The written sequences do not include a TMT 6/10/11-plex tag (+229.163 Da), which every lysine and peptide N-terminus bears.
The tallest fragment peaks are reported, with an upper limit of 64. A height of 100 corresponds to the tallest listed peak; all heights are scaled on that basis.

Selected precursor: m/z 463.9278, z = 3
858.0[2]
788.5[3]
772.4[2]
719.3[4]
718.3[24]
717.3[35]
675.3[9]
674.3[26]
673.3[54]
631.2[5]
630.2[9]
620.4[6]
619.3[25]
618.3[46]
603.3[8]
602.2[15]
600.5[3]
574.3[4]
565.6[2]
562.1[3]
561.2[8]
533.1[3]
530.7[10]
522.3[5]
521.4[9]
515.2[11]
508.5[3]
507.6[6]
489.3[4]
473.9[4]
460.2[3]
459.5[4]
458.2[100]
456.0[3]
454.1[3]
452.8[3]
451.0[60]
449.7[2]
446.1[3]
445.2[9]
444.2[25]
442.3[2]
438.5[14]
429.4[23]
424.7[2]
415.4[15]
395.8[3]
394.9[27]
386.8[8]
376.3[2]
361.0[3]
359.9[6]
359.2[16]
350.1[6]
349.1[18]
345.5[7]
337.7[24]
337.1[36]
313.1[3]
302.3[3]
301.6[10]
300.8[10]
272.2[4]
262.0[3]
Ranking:
1. GIDSWINLSR, possible
2. TEGTPNQGK, unlikely
Another sequence also explains some of the peaks.
Measured neutral mass: 1388.762 Da
Peak assignments for the leading candidate: {"262.0": "y2", "489.3": "y4", "438.5": "y7(2+)", "515.2": "b3", "451.0": "b6(2+)", "301.6": "y5(2+) or b4(2+)", "394.9": "y6(2+) or b5(2+)", "602.2": "b4 or y5", "458.2": "precursor-H2O(3+)"}

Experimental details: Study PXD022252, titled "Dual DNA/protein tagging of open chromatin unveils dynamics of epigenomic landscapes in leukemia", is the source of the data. The biological source of the sample is Homo sapiens. The study introduces iDAPT, a combined transposase/peroxidase method that tags DNA and proteins at accessible chromatin, and uses iDAPT-MS to identify proteins bound to open chromatin. It was applied to human leukemia cell lines, including granulocytic differentiation of acute promyelocytic leukemia cells. Conditions are multiplexed by TMT labelling within each run. Experimental condition: material: nuclear lysate; extract: streptavidin enrichment of biotin-tagged chromatin proteins. Proteolytic enzyme: trypsin. Instrument used: LTQ Orbitrap. Fragmentation used: CID. Fragment m/z values are accurate only to about 0.5.